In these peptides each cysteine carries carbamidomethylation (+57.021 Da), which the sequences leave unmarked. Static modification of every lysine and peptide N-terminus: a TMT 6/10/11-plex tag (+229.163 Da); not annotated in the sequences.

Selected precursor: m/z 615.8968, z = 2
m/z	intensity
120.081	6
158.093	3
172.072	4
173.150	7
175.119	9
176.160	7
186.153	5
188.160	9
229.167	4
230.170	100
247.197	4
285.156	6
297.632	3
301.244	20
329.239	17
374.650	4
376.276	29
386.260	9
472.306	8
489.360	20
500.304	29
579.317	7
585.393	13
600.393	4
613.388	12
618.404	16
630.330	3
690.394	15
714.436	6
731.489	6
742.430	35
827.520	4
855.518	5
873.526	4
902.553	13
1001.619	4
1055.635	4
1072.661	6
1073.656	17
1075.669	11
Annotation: {"376.276": "y1 +K", "489.360": "y2 +I", "618.404": "y3 +E", "731.489": "y4 +I", "902.553": "y6 +GN", "329.239": "b1 +V", "386.260": "b2 +G", "500.304": "b3 +N", "613.388": "b4 +I", "742.430": "b5 +E", "855.518": "b6 +I", "600.393": "y3-H2O", "827.520": "y5-H2O", "301.244": "a1", "472.306": "a3", "585.393": "a4", "714.436": "a5", "172.072": "int. GN", "285.156": "int. GNI", "230.170": "intact tag"}
Best hit: VGNIEIK
Probability: 99%
Molecular formula: C50[13C]8H101N11[15N]2O15
Calculated monoisotopic mass: 1229.7749 Da
Mass error: +3.4 ppm
Backbone bonds with an ion: 6 of 6
Order not shown by the fragments: none

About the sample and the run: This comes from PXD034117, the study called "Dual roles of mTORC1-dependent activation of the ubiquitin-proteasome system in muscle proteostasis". Sample organism: Mus musculus. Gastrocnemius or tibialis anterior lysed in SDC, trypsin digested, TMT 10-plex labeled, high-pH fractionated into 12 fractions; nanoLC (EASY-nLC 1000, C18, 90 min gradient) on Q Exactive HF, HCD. Sample conditions: material: skeletal muscle. Protease used: trypsin. Instrument = Q Exactive HF.